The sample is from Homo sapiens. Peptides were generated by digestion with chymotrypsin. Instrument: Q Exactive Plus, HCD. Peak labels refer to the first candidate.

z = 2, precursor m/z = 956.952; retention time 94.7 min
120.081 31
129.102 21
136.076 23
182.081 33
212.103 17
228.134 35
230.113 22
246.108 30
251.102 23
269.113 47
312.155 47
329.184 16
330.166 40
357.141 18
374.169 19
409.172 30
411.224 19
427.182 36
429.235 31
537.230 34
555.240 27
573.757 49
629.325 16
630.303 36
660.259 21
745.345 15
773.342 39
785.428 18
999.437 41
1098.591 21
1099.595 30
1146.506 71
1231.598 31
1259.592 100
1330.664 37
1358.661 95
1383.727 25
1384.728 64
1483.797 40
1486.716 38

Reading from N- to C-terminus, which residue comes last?
Residue: tyrosine (Y).

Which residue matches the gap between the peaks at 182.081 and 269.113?
Gap: 87.032 | Match: serine (S) | Residue mass: 87.032

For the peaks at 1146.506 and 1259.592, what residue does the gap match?
Observed 113.086, residue mass 113.084, matched to leucine or isoleucine (L/I).

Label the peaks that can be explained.
ion	m/z
b11	1259.592
b12	1358.661
b10	1146.506
b10^2	573.757
y2	269.113
b9	999.437
b7	773.342
b13	1486.716
a12	1330.664
y4	427.182
b11^2	630.303
int(VQ)	228.134
y5-H2O	537.230
y1	182.081
imm. F	120.081
a11	1231.598
y4-H2O	409.172
int(TGS)	246.108
y5	555.240
y2-H2O	251.102
imm. Y	136.076
int(QT)	230.113
b6	660.259
int(PEF)	374.169
int(QT-H2O)	212.103
int(VQT)	329.184
a7	745.345

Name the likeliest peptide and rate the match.
- DGDTDRLPEFIVQTGSY [almost certain, 99%]

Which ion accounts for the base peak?
For m/z 1259.592, the assignment is b11: the first 11 residues (DGDTDRLPEFI), charge 1+.

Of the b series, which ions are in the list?
b6, b7, b9, b10, b11, b12 and b13.